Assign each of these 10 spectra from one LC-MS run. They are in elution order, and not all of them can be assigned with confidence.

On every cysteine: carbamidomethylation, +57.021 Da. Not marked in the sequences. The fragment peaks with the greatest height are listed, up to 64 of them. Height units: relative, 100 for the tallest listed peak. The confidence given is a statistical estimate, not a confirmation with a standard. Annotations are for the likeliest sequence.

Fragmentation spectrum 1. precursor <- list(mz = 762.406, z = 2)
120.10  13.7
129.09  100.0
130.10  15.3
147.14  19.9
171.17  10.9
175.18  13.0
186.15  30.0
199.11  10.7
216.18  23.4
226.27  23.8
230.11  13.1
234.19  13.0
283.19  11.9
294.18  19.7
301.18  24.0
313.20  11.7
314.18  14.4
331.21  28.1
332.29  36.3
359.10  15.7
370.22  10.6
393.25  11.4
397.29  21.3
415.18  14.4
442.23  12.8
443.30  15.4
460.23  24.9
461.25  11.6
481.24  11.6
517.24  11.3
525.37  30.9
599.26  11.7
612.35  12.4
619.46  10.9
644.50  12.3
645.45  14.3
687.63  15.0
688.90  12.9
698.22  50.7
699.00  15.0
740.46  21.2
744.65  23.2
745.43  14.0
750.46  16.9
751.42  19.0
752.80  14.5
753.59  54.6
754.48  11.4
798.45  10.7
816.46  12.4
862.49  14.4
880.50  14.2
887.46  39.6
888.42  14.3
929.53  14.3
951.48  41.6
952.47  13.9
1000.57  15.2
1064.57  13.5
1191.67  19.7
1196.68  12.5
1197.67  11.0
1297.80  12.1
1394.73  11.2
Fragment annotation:
ion	m/z
y1 +K	147.14
y3 +GK	332.29
y7	750.46
y11	1196.68
y12 +T	1297.80
y13 +P	1394.73
y13^2+	698.22
b2 +KP	226.27
b6	645.45
b9 +QGV	929.53
b11 +FD	1191.67
y1-18	129.09
y3-18	314.18
b5-17	481.24
b13^2+ or y13-18^2+	688.90
prec-18^2+	752.80
Imm-F	120.10
y11 iso1	1197.67
Candidate peptides:
#1 KPTGNFQGVFDGKK with an M+1 precursor | 99%
Intensity explained: 33%
Protein: Calnexin (A0A913YSJ0)
Order taken from the database: G4-F6, G8-V9, F10-D11, G12-K13

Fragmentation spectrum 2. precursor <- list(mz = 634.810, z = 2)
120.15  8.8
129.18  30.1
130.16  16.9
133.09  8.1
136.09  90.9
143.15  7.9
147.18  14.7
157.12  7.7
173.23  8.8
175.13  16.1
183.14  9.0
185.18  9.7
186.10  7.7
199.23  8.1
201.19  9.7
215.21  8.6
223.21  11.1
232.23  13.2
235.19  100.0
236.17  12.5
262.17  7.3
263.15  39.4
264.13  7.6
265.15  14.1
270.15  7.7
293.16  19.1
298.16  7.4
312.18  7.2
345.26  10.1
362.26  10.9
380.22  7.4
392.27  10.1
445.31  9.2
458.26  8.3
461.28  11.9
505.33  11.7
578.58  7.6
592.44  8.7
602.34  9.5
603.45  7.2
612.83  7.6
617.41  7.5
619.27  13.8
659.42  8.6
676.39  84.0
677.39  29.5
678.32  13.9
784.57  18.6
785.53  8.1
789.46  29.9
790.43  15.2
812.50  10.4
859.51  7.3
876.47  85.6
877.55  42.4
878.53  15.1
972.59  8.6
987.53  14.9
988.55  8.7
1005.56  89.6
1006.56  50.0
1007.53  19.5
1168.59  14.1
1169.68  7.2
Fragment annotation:
ion	m/z
y1 +R	175.13
y2 +G	232.23
y3 +L	345.26
y4 +C	505.33
y5 +N	619.27
y6 +G	676.39
y7 +L	789.46
y8 +S	876.47
y9 +E	1005.56
y10 +Y	1168.59
b2 +VY	263.15
b3 +E	392.27
b5 +SL	592.44
y1-18	157.12
y2-17	215.21
y5-17	602.34
y8-17	859.51
y9-18	987.53
b4-18	461.28
a2	235.19
Imm-Y	136.09
y6 iso1	677.39
y7 iso1	790.43
y8 iso1	877.55
y9-18 iso1	988.55
y9 iso1	1006.56
y10 iso1	1169.68
Candidate peptides:
#1 VYESLGNCLGR with an M+1 precursor | 99%
Intensity explained: 67%
Protein: Uncharacterized protein (A0A913XSL4)
Order taken from the database: none

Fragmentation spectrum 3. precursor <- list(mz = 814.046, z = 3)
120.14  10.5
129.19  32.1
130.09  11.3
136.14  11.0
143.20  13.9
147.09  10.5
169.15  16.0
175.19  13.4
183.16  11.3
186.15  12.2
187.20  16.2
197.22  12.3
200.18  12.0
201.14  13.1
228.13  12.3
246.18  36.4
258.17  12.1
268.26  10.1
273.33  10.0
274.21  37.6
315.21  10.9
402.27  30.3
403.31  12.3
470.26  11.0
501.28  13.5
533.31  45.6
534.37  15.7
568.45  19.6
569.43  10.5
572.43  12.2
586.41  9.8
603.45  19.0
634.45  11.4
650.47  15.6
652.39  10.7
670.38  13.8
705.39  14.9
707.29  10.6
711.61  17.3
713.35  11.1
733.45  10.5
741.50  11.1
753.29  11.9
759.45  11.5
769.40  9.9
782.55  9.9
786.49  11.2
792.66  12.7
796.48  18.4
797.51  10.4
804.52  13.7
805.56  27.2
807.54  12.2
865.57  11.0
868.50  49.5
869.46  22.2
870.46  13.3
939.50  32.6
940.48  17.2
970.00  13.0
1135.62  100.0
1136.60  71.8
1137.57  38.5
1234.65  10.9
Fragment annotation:
ion	m/z
y1 +K	147.09
y4 +PCE	533.31
y5 +H	670.38
y7 +PT	868.50
y8 +A	939.50
y8^2+	470.26
y10 +PV	1135.62
y10^2+	568.45
y11 +V	1234.65
y19^2+	970.00
b2 +SW	274.21
b3 +Q	402.27
b4 +V	501.28
b5 +A	572.43
b12^2+	603.45
b16^2+	786.49
y1-18	129.19
y2-18	258.17
y5-18	652.39
a2	246.18
y4 iso1	534.37
y7 iso1	869.46
y8 iso1	940.48
y10 iso1	1136.60
Candidate peptides:
#1 SWQVAGGSCSGQVPVAPTHPCEK with an M+1 precursor | 99%
Intensity explained: 55%
Order taken from the database: S1-W2, G6-Q12, P14-V15, P17-T18, P20-E22

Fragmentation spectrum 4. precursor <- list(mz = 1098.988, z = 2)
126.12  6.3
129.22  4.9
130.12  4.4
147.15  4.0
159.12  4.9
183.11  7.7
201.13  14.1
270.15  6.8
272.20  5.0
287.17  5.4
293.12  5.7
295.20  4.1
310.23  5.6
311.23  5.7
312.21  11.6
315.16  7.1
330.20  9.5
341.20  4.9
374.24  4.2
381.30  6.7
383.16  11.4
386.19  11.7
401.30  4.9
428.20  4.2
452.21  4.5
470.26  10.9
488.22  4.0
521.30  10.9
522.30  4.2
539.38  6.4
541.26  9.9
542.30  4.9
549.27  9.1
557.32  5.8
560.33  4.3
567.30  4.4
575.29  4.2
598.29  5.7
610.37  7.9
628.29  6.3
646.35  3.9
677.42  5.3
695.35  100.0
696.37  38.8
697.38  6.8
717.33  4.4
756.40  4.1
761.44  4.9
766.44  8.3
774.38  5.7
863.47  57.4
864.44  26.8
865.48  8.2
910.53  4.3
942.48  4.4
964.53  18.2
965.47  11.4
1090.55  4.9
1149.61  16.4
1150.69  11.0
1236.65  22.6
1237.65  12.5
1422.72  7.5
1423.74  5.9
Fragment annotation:
ion	m/z
y1 +K	147.15
y2 +Y	310.23
y3 +A	381.30
y4 +C	541.26
y5 +G	598.29
y6 +P	695.35
y7 +A	766.44
y8 +P	863.47
y9 +T	964.53
y11 +GQ	1149.61
y12 +S	1236.65
y13 +W	1422.72
b2 +EA	201.13
b3 +E	330.20
b4 +A	401.30
b5 +S	488.22
b6 +S	575.29
b7 +A	646.35
b8 +Q	774.38
y1-18	129.22
y2-17	293.12
y6-18	677.42
b2-18	183.11
b3-18	312.21
b4-18	383.16
b5-18	470.26
b6-18	557.32
b7-18	628.29
b8-18	756.40
b9-18	942.48
Imm-W	159.12
y6 iso1	696.37
y8 iso1	864.44
y9 iso1	965.47
y11 iso1	1150.69
y12 iso1	1237.65
y13 iso1	1423.74
Candidate peptides:
#1 EAEASSAQWSGQTPAPGCAYK with an M+1 precursor | 99%
Intensity explained: 76%
Protein: Uncharacterized protein (A0A913Y8F6)
Order taken from the database: E1-A2, G11-Q12

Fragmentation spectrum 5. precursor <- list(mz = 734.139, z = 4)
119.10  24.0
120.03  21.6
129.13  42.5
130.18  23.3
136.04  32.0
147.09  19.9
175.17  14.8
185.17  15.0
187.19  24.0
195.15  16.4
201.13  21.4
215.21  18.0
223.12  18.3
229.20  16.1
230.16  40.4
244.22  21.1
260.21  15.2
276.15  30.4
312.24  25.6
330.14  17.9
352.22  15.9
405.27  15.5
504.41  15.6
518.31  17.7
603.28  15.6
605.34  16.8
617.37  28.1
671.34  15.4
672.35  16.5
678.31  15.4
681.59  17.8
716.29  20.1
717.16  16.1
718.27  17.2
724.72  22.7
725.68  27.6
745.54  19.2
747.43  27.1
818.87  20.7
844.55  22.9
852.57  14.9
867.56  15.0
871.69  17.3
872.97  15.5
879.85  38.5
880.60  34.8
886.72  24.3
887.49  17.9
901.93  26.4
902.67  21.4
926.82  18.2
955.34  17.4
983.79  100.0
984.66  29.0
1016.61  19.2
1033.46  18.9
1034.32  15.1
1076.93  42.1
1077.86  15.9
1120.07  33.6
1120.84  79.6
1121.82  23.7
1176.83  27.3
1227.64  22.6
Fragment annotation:
ion	m/z
y1 +R	175.17
y2 +T	276.15
y3 +E	405.27
y4 +I	518.31
y5 +V	617.37
y6 +Q	745.54
y7 +V	844.55
y16^2+	926.82
y17^2+ +G	955.34
y18^2+ +G	983.79
y19^2+ +V	1033.46
y20^2+ +S	1076.93
y20^3+	718.27
y21^2+ +S	1120.07
y21^3+	747.43
y22^2+ +I	1176.83
y23^2+ +T	1227.64
y24^3+ +Y	872.97
b2 +TQ	230.16
b17^2+	879.85
b25^3+	886.72
Imm-Y	136.04
Candidate peptides:
#1 TQSYTISSVGGPVRKPVSEDVQVIETR with an M+1 precursor | 99%
Intensity explained: 41%
Order taken from the database: T1-Q2, P12-V17, S18-D20

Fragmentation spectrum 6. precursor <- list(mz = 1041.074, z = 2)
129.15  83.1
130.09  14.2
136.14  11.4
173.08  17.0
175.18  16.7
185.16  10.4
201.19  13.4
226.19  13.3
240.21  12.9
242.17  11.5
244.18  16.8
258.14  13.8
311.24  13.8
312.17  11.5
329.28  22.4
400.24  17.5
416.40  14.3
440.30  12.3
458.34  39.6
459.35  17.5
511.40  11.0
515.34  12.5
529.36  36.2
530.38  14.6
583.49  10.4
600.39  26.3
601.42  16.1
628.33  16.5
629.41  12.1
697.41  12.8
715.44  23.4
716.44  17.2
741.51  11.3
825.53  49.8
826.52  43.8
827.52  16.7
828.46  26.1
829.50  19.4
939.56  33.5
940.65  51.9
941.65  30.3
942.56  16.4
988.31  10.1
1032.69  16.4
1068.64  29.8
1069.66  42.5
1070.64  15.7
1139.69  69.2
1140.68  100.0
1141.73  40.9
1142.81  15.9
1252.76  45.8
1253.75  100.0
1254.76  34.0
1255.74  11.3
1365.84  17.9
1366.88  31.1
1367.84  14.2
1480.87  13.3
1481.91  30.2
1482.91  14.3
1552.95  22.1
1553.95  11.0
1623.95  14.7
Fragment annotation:
ion	m/z
y1 +R	175.18
y3 +QL	416.40
y7	825.53
y8 +N	939.56
y9 +E	1068.64
y10 +A	1139.69
y11 +I	1252.76
y12 +I	1365.84
y13 +D	1480.87
y17^2+	940.65
b2 +SL	201.19
b3 +K	329.28
b4 +E	458.34
b7 +AAD	715.44
b8 +I	828.46
b12	1255.74
b3-18	311.24
b4-18	440.30
b7-18	697.41
a2	173.08
y4-18 or b5-18	511.40
y4 or b5	529.36
y5-17 or b6-17	583.49
b6 or y5	600.39
Candidate peptides:
#1 SLKEAADIIAENPQALQLR with an M+1 precursor | 65%
#2 SLKEAADIIAENPQAIQLR with an M+1 precursor | 30%
The I/L forms fit the peaks equally well.

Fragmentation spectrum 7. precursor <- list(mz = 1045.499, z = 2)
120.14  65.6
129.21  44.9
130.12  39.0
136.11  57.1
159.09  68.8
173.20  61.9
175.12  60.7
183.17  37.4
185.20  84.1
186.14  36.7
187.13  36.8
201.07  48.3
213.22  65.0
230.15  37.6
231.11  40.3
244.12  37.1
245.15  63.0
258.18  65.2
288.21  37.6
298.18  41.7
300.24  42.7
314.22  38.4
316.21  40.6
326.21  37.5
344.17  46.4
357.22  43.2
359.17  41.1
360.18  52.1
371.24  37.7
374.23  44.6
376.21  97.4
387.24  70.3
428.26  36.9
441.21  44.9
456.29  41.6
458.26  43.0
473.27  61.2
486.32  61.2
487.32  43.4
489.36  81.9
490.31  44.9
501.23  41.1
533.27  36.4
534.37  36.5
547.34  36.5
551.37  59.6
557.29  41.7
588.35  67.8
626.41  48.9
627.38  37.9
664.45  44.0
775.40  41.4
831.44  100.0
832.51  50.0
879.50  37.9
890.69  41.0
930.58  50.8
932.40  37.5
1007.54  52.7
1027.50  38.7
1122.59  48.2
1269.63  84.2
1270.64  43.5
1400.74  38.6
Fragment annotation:
ion	m/z
y5	533.27
y7 +IE	775.40
y8 +D	890.69
y11 +SYE	1269.63
b2 +VI	213.22
b3 +T	314.22
a2	185.20
Imm-F	120.14
Imm-Y	136.11
y11 iso1	1270.64
Candidate peptides:
#1 VITEEFTSYEDIEDALSK with an M+1 precursor | 60%

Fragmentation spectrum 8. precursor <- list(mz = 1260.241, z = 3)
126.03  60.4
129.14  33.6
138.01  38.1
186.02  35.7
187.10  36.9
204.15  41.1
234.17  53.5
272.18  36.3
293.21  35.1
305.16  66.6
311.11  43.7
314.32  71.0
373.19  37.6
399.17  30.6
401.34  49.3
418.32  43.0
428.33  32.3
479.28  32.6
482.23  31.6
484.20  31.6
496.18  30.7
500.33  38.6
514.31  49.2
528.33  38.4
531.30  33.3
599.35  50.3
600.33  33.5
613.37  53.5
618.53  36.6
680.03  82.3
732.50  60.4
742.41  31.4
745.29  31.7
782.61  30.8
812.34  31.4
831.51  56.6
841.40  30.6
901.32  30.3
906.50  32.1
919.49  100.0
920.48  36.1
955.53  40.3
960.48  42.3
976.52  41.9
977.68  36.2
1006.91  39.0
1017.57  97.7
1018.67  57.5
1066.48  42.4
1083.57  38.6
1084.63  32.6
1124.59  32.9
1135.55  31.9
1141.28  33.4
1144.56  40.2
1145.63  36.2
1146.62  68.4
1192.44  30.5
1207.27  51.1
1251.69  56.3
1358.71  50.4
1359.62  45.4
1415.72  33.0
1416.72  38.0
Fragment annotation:
ion	m/z
y2 +SK	234.17
y3 +A	305.16
y4 +L	418.32
y5 +L	531.30
y6 +S	618.53
y7 +N	732.50
y8 +V	831.51
y9 +E	960.48
y10 +G	1017.57
y11 +E	1146.62
y13 +PD	1358.71
y14 +G	1415.72
b5	528.33
b6 +A	599.35
b8 +LE	841.40
b9 +N	955.53
b10 +Q	1083.57
b19^2+	1066.48
y1-18	129.14
y10 iso1	1018.67
b10 iso1	1084.63
Candidate peptides:
#1 VVDVDALENQFEDEQGEDVGSSGPDEGEVNSLLASK with an M+1 precursor | 98%
Intensity explained: 36%
Protein: Actin-related protein 2/3 complex subunit 5 (A0A913XMZ9)
Order taken from the database: V1-D5, L7-E8, F11-V19, G20-S22, P24-D25, S35-K36

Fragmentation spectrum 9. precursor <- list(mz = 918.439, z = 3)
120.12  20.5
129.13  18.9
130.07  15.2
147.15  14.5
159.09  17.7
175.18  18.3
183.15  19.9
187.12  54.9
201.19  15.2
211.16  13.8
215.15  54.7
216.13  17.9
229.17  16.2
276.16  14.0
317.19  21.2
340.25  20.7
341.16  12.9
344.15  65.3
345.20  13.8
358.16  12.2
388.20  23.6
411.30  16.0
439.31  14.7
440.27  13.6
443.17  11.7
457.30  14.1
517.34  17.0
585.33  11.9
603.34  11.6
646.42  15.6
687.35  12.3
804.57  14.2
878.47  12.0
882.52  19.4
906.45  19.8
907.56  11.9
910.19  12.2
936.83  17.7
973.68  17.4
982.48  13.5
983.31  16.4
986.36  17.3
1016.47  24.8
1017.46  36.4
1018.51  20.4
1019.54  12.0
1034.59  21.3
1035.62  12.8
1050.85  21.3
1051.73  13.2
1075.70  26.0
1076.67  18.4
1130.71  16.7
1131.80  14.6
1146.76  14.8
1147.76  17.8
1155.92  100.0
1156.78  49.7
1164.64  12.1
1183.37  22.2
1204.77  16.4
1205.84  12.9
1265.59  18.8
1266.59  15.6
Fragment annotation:
ion	m/z
y1 +K	147.15
y4 +EQL	517.34
y5 +E	646.42
y7 +FL	906.45
y8 +Q	1034.59
y9 +I	1147.76
y14^2+	882.52
y16^2+ +EA	982.48
y17^2+ +W	1075.70
b3 +DSN	317.19
b6 +ASQ	603.34
y1-18	129.13
b5-18	457.30
b6-18	585.33
a2	175.18
y3 or b4	388.20
y9-17 or y18-18^2+	1130.71
y19^2+ or b20^2+	1183.37
Imm-F	120.12
Imm-W	159.09
y7 iso1	907.56
y8 iso1	1035.62
Candidate peptides:
#1 DSNASQWEAETEEKIQFLEEQLK with an M+1 precursor | 99%
Intensity explained: 29%
Protein: Tropomyosin (A0A913WTM8)
Order taken from the database: D1-N3, A4-Q6, E8-A9, E10-K14, F17-L18, E20-L22

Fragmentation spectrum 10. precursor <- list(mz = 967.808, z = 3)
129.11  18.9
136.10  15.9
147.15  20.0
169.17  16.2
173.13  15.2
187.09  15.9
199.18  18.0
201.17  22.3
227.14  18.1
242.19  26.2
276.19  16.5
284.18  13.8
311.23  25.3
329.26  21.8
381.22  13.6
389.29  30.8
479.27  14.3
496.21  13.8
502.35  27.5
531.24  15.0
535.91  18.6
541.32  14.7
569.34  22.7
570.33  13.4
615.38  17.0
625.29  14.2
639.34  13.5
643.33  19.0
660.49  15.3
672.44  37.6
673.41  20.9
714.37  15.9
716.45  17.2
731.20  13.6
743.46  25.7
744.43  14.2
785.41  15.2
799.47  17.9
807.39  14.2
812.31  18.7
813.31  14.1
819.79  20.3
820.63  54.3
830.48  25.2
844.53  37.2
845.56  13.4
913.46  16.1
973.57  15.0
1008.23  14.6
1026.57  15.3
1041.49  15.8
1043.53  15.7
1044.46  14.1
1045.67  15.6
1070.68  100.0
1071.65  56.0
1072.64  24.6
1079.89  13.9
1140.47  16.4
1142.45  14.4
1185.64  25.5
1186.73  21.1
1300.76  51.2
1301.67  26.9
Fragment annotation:
ion	m/z
y1 +K	147.15
y2 +E	276.19
y3 +L	389.29
y4 +I	502.35
y5 +L	615.38
y6 +G	672.44
y7 +A	743.46
y8 +T	844.53
y9 +E	973.57
y10 +P	1070.68
y10^2+	535.91
y11 +D	1185.64
y12 +D	1300.76
b2 +GE	187.09
b5 +DND	531.24
b7 +EA	731.20
b8 +V	830.48
y1-18	129.11
y19-18^2+	1026.57
b2-18	169.17
b3-18	284.18
b8-18	812.31
b10-18	1041.49
b11-18	1140.47
y6 iso1	673.41
y7 iso1	744.43
y8 iso1	845.56
y10 iso1	1071.65
y11 iso1	1186.73
y12 iso1	1301.67
Candidate peptides:
#1 GEDNDEAVQTVLQSLDDPETAGLILEK with an M+2 precursor | 99%
Intensity explained: 55%
Protein: MAGUK p55 subfamily member 6-like (A0A913YR33)
Order taken from the database: G1-E2, D3-D5, E6-A7, Q9-L15

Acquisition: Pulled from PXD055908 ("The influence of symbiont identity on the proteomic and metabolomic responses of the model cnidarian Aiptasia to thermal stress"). Origin (species): Exaiptasia diaphana. The sample: material: host tissue fraction (symbionts removed). Digested with trypsin. Instrument used: Orbitrap Fusion Lumos. Fragmentation used: HCD. MS2 resolution: low (0.5 m/z tolerance).